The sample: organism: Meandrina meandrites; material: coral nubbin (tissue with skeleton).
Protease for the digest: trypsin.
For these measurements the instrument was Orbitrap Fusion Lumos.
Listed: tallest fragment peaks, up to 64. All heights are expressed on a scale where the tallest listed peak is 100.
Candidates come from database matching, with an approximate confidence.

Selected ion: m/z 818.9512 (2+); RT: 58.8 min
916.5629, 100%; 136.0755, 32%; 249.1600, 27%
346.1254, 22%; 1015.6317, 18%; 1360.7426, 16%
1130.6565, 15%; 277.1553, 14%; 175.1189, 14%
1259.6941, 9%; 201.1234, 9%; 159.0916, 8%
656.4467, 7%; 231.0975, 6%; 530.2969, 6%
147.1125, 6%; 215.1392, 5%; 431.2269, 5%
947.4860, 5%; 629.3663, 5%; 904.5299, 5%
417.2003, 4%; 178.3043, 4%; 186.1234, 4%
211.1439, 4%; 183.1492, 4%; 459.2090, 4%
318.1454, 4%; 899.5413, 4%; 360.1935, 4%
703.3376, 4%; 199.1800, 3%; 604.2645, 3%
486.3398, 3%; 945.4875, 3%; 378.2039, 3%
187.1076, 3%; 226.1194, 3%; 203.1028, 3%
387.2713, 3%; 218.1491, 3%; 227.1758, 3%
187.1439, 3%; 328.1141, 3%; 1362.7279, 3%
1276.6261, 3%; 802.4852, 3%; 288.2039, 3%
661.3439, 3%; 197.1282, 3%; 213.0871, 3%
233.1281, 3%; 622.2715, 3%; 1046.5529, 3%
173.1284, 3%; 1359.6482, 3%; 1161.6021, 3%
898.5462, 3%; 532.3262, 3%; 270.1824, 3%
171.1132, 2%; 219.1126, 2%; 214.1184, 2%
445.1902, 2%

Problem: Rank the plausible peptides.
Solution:
  YLTEDVPYGLVVIR	near certain, 99%

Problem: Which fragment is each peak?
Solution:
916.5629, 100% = y8; 136.0755, 32% = imm. Y; 249.1600, 27% = a2
346.1254, 22% = internal-TED; 1015.6317, 18% = y9; 1360.7426, 16% = y12
1130.6565, 15% = y10; 277.1553, 14% = b2; 175.1189, 14% = y1
1259.6941, 9% = y11; 201.1234, 9% = ?; 159.0916, 8% = ?
656.4467, 7% = y6; 231.0975, 6% = internal-TE; 530.2969, 6% = internal-PYGLV
147.1125, 6% = ?; 215.1392, 5% = internal-LT; 431.2269, 5% = internal-PYGL
947.4860, 5% = ?; 629.3663, 5% = internal-PYGLVV; 904.5299, 5% = ?
417.2003, 4% = ?; 178.3043, 4% = ?; 186.1234, 4% = ?
211.1439, 4% = ?; 183.1492, 4% = ?; 459.2090, 4% = internal-LTED
318.1454, 4% = internal-PYG; 899.5413, 4% = y8-17; 360.1935, 4% = b3-18
703.3376, 4% = b6-18; 199.1800, 3% = ?; 604.2645, 3% = b5-18
486.3398, 3% = y4; 945.4875, 3% = ?; 378.2039, 3% = b3
187.1076, 3% = ?; 226.1194, 3% = ?; 203.1028, 3% = internal-TE-28
387.2713, 3% = y3; 218.1491, 3% = ?; 227.1758, 3% = ?
187.1439, 3% = internal-LT-28; 328.1141, 3% = internal-TED-18; 1362.7279, 3% = ?
1276.6261, 3% = ?; 802.4852, 3% = y7-17; 288.2039, 3% = y2
661.3439, 3% = ?; 197.1282, 3% = internal-VP; 213.0871, 3% = internal-TE-18
233.1281, 3% = ?; 622.2715, 3% = b5; 1046.5529, 3% = ?
173.1284, 3% = ?; 1359.6482, 3% = ?; 1161.6021, 3% = ?
898.5462, 3% = ?; 532.3262, 3% = ?; 270.1824, 3% = internal-GLV
171.1132, 2% = internal-GL; 219.1126, 2% = ?; 214.1184, 2% = ?
445.1902, 2% = internal-TEDV

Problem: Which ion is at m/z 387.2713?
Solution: m/z 387.2713 corresponds to y3, i.e. the last 3 residues (VIR), charge 1+.

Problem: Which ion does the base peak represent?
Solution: The identity of the m/z 916.5629 peak is y8: the last 8 residues (PYGLVVIR), charge 1+.

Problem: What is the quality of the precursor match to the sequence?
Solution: Against the calculated m/z of 818.9509, the error is +0.4 ppm.

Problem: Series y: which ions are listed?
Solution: y1, y2, y3, y4, y6, y8, y9, y10, y11 and y12.